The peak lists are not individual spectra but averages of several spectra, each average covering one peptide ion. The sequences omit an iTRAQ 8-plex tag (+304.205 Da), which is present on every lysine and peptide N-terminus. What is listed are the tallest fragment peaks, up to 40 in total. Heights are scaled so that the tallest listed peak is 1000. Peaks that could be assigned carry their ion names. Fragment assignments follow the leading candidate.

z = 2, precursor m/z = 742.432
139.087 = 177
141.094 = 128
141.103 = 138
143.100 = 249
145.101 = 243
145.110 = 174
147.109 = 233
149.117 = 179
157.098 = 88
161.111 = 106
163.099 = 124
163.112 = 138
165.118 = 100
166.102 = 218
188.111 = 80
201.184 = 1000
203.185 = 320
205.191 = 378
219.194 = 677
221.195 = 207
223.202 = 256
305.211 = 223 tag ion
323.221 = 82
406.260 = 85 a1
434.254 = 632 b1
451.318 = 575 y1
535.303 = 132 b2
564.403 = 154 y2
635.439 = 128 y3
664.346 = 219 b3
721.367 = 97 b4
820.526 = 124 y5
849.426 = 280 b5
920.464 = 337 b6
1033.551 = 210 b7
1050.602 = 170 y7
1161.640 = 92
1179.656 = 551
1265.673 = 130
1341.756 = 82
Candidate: ETEGQALK
Confidence in the match: secure, 99%
Modifications: only the fixed ones
Theoretical neutral mass: 1482.8503 Da
Backbone bonds with an ion: 7 of 7
Organism: Escherichia coli
Residues whose order the peaks leave open: none

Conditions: The sample is from Escherichia coli. Fragment ions were generated by HCD.